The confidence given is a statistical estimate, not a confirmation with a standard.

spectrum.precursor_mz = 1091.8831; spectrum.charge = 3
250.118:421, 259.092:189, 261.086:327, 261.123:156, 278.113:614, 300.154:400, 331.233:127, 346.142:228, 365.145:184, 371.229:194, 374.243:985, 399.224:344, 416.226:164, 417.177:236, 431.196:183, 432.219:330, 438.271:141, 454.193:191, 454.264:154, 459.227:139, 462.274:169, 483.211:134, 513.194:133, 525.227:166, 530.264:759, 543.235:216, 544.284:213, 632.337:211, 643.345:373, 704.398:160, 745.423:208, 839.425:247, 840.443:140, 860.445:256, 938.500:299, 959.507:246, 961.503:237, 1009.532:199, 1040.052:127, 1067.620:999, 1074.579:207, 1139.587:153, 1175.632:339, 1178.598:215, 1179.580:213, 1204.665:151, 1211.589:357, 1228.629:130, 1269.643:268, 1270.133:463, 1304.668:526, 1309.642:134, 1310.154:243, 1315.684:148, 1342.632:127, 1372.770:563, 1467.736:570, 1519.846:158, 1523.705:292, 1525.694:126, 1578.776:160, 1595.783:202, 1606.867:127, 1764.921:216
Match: EEVGGAIYVFMNQAGTSFPAHPSLLLQGPSR
Probability correct: 0.90
Mods: none
Formula: C147H225N39O44S
Precursor error: -0.4 ppm
Share of listed intensity explained: 23%
Bonds covered: 12 of 30
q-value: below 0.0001
Precursor neutral mass: 3272.627 Da
Order not shown by the fragments: V3-A6, Y8-V9, F10-A14, G15-T16, P19-A20, P22-L26, G28-R31
Fragment ions:
250.118:421 n/a, 259.092:189 b2, 261.086:327 n/a, 261.123:156 n/a, 278.113:614 n/a, 300.154:400 n/a, 331.233:127 n/a, 346.142:228 n/a, 365.145:184 n/a, 371.229:194 n/a, 374.243:985 n/a, 399.224:344 n/a, 416.226:164 y4, 417.177:236 n/a, 431.196:183 n/a, 432.219:330 n/a, 438.271:141 n/a, 454.193:191 b5-H2O, 454.264:154 n/a, 459.227:139 n/a, 462.274:169 n/a, 483.211:134 n/a, 513.194:133 n/a, 525.227:166 b6-H2O, 530.264:759 n/a, 543.235:216 b6, 544.284:213 y5, 632.337:211 n/a, 643.345:373 n/a, 704.398:160 n/a, 745.423:208 n/a, 839.425:247 n/a, 840.443:140 n/a, 860.445:256 n/a, 938.500:299 n/a, 959.507:246 n/a, 961.503:237 n/a, 1009.532:199 n/a, 1040.052:127 n/a, 1067.620:999 y10, 1074.579:207 n/a, 1139.587:153 n/a, 1175.632:339 n/a, 1178.598:215 y22++, 1179.580:213 n/a, 1204.665:151 y11, 1211.589:357 n/a, 1228.629:130 n/a, 1269.643:268 n/a, 1270.133:463 n/a, 1304.668:526 n/a, 1309.642:134 y24++, 1310.154:243 y24++ isotope, 1315.684:148 n/a, 1342.632:127 n/a, 1372.770:563 y13, 1467.736:570 n/a, 1519.846:158 y14, 1523.705:292 n/a, 1525.694:126 n/a, 1578.776:160 n/a, 1595.783:202 n/a, 1606.867:127 y15, 1764.921:216 y17

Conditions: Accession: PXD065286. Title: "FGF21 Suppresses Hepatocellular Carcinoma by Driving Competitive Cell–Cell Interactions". Sample organism: Canis lupus familiaris. The protease here was trypsin. The data come from Q Exactive.